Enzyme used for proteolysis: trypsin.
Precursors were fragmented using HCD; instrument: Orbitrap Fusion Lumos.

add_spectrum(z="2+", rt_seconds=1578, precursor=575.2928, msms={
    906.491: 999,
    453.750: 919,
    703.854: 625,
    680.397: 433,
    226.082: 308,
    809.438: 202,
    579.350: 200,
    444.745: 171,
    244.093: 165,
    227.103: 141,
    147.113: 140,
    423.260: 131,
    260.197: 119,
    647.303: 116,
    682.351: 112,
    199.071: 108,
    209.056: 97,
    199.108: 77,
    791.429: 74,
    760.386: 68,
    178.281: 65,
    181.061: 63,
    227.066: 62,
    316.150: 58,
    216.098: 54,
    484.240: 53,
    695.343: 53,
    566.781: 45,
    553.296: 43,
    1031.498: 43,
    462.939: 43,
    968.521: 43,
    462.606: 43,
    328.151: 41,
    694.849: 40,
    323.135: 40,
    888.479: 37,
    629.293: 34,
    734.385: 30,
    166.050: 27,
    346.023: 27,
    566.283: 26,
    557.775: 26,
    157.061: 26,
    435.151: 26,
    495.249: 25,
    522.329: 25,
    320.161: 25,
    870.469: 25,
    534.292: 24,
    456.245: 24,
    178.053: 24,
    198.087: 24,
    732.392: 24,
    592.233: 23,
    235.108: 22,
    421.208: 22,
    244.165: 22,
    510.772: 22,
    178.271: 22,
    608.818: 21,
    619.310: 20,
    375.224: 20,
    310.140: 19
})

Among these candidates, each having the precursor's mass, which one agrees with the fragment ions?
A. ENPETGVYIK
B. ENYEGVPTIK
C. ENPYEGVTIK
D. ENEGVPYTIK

The answer is ENPETGVYIK, option A.

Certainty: 99%
Fragment matches: 147.113 -> y1 | 260.197 -> y2 | 423.260 -> y3 | 522.329 -> y4 | 579.350 -> y5 | 680.397 -> y6 | 809.438 -> y7 | 906.491 -> y8 | 453.750 -> y8^2+ | 510.772 -> y9^2+ | 244.093 -> b2 | 791.429 -> y7-H2O | 888.479 -> y8-H2O | 444.745 -> y8-H2O^2+ | 226.082 -> b2-H2O | 227.066 -> b2-NH3 | 323.135 -> b3-H2O | 216.098 -> a2 | 566.283 -> parent-H2O^2+ | 566.781 -> parent-NH3^2+ | 199.108 -> PE-CO internal | 227.103 -> PE internal | 310.140 -> PET-H2O internal | 320.161 -> GVY internal | 328.151 -> PET internal | 421.208 -> TGVY internal | 484.240 -> PETGV internal | 647.303 -> PETGVY internal